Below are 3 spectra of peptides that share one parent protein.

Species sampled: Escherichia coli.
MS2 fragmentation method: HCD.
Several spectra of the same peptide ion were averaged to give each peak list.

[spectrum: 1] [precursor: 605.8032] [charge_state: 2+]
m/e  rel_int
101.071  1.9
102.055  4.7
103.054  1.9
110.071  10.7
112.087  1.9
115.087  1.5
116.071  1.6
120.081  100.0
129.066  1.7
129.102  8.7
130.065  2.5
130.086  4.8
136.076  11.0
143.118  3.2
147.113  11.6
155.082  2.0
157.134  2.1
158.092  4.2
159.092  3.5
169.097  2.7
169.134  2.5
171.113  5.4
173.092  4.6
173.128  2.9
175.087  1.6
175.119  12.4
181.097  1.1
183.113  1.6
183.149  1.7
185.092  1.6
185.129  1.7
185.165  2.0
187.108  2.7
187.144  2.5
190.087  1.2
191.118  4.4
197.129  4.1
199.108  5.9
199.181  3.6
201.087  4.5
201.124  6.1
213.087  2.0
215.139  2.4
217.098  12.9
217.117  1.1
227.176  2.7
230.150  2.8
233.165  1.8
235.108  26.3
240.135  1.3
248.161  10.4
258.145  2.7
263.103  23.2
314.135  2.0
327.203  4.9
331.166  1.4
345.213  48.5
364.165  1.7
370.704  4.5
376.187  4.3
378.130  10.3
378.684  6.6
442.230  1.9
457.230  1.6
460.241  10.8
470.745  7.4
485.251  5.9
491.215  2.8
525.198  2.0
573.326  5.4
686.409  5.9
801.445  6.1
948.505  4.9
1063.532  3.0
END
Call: FDFDLLDPTK
How sure: 0.99
Identified fragments:
147.11 → y1+
248.16 → y2+
345.21 → y3+
460.24 → y4+
573.33 → y5+
686.41 → y6+
948.51 → y8+
1063.53 → y9+
263.10 → b2+
525.20 → b4+
129.10 → y1-H2O+
130.09 → y1-NH3+
230.15 → y2-H2O+
327.20 → y3-H2O+
442.23 → y4-H2O+
235.11 → a2+
171.11 → internal-PT-CO
181.10 → internal-PT-H2O
185.09 → internal-DP-CO
199.11 → internal-PT
199.18 → internal-LL-CO
213.09 → internal-DP
227.18 → internal-LL
314.14 → internal-DPT
376.19 → internal-FDL
378.13 → internal-DFD
457.23 → internal-DLLD
491.22 → internal-DFDL
120.08 → imm. F

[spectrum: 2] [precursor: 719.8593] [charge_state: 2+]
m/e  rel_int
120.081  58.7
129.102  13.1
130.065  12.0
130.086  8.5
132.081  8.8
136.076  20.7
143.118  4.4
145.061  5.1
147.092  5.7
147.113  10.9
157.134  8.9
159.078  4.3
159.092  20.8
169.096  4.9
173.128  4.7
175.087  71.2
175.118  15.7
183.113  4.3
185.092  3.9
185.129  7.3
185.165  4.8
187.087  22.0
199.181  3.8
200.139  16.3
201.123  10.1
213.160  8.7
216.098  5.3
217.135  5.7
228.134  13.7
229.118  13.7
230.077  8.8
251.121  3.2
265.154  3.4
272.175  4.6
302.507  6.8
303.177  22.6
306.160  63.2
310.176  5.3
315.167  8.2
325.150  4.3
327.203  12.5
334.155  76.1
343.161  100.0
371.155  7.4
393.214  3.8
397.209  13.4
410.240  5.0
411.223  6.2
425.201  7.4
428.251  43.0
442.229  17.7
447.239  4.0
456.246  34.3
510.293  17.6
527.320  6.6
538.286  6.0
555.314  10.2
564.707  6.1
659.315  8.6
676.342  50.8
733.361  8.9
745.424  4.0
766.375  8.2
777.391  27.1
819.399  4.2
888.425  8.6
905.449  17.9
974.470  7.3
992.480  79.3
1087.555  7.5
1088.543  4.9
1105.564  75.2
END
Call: FWLSQTPFEQR
How sure: 0.99
Identified fragments:
175.12 → y1+
303.18 → y2+
676.34 → y5+
777.39 → y6+
905.45 → y7+
992.48 → y8+
1105.56 → y9+
334.16 → b2+
447.24 → b3+
659.32 → y5-NH3+
888.43 → y7-NH3+
974.47 → y8-H2O+
1087.56 → y9-H2O+
1088.54 → y9-NH3+
306.16 → a2+
173.13 → internal-LS-CO
183.11 → internal-LS-H2O
201.12 → internal-LS
216.10 → internal-SQ
120.08 → imm. F
159.09 → imm. W

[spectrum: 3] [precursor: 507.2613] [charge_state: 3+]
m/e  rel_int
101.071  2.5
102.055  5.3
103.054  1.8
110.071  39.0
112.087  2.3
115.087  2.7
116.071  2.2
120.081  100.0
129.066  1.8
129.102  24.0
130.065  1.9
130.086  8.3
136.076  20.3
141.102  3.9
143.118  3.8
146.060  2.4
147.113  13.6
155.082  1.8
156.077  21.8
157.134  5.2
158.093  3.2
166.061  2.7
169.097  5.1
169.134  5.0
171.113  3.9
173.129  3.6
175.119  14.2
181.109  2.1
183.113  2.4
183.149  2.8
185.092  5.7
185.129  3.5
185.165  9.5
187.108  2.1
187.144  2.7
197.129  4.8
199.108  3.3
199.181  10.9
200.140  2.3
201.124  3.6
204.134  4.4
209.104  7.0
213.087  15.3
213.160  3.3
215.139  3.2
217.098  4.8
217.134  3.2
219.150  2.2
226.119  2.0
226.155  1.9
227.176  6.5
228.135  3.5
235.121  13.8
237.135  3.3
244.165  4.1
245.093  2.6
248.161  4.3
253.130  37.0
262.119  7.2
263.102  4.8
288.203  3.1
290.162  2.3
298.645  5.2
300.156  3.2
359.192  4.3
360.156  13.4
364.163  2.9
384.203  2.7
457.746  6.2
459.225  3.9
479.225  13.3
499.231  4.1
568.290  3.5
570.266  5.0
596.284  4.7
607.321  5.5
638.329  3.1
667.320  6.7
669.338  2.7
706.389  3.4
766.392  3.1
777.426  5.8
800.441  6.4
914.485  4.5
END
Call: FPDFVHAVKPEPH
How sure: 0.99
Identified fragments:
156.08 → y1+
253.13 → y2+
479.23 → y4+
607.32 → y5+
706.39 → y6+
777.43 → y7+
914.49 → y8+
457.75 → y8++
638.33 → y11++
360.16 → b3+
235.12 → y2-H2O+
364.16 → y3-H2O+
217.13 → a2+
143.12 → internal-AV-CO
171.11 → internal-AV
181.11 → internal-HA-CO
185.09 → internal-PD-CO
209.10 → internal-HA
213.09 → internal-PD
226.16 → internal-KP
237.14 → internal-VH
263.10 → internal-DF
384.20 → internal-FVH
459.23 → internal-PDFV
499.23 → internal-DFVH
596.28 → internal-PDFVH
667.32 → internal-PDFVHA
102.06 → imm. E
110.07 → imm. H
120.08 → imm. F

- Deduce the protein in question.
  Catalase HPII (katE, P21179).

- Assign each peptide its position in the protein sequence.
  FPDFVHAVKPEPH (214-226), FDFDLLDPTK (349-358), FWLSQTPFEQR (511-521).

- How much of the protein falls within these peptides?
  34 out of 753 residues (5%).